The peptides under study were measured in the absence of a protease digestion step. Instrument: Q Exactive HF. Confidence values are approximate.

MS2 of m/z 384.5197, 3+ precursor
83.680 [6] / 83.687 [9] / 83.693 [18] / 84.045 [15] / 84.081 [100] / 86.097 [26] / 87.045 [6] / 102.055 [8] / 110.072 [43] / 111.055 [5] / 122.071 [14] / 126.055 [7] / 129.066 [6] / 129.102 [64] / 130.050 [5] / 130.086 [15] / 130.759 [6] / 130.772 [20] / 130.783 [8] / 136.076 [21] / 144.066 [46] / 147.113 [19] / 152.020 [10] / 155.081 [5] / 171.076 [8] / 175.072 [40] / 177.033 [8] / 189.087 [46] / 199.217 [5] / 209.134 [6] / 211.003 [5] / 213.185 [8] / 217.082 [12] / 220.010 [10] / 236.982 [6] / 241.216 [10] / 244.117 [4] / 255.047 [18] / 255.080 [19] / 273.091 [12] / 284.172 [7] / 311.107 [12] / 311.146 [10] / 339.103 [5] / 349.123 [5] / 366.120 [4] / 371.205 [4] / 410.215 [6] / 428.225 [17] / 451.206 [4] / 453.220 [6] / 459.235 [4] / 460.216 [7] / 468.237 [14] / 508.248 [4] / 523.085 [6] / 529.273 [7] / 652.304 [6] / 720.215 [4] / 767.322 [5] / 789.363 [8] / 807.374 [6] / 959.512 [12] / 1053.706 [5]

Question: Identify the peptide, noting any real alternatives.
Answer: {"DTSRYTGSHK": "high, 99%"}

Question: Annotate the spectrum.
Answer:
147.113	y(1)
284.172	y(2)
371.205	y(3)
428.225	y(4)
529.273	y(5)
468.237	y(8)²⁺
217.082	b(2)
460.216	b(4)
129.102	y(1)-H2O
130.086	y(1)-NH3
410.215	y(4)-H2O
459.235	y(8)-H2O²⁺
189.087	a(2)
508.248	int(TSRY)
84.081	immonium K-NH3
110.072	immonium H
136.076	immonium Y

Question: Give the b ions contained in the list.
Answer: b2 and b4.

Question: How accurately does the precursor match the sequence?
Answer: From the calculated m/z, 384.5195, an error of +0.5 ppm follows.